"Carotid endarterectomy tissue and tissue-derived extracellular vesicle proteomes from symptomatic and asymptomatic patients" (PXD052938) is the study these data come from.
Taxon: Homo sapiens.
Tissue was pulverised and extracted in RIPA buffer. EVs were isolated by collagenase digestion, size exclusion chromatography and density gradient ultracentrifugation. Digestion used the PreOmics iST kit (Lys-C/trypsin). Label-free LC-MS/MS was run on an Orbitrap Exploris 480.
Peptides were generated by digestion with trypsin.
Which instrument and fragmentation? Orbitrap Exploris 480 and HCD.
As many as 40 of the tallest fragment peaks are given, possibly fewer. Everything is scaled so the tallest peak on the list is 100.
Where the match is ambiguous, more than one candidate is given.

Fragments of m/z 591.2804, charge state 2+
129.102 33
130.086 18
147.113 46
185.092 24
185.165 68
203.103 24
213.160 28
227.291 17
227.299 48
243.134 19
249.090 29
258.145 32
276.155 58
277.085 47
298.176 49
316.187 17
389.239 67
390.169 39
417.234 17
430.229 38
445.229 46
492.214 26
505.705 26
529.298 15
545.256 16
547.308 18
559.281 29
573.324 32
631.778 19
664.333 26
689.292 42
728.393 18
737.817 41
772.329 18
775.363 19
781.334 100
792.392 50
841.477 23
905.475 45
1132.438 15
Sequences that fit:
  M(ox)ELQEM(ox)QLK [0.50]
  M(ox)EIQEM(ox)QLK [0.50]
Mass alone cannot separate the I and L versions.
Observed mass: 1180.546 Da
Interpreted peaks for the leading candidate:
129.102 33 y1-18
130.086 18 y1-17
147.113 46 y1
185.092 24 n/a
185.165 68 n/a
203.103 24 n/a
213.160 28 n/a
227.291 17 n/a
227.299 48 n/a
243.134 19 n/a
249.090 29 a2
258.145 32 n/a
276.155 58 n/a
277.085 47 b2
298.176 49 n/a
316.187 17 n/a
389.239 67 n/a
390.169 39 b3
417.234 17 n/a
430.229 38 n/a
445.229 46 n/a
492.214 26 n/a
505.705 26 n/a
529.298 15 n/a
545.256 16 n/a
547.308 18 n/a
559.281 29 precursor-64^2+
573.324 32 n/a
631.778 19 n/a
664.333 26 y5
689.292 42 n/a
728.393 18 y6-64
737.817 41 n/a
772.329 18 n/a
775.363 19 y6-17
781.334 100 n/a
792.392 50 y6
841.477 23 y7-64
905.475 45 y7
1132.438 15 n/a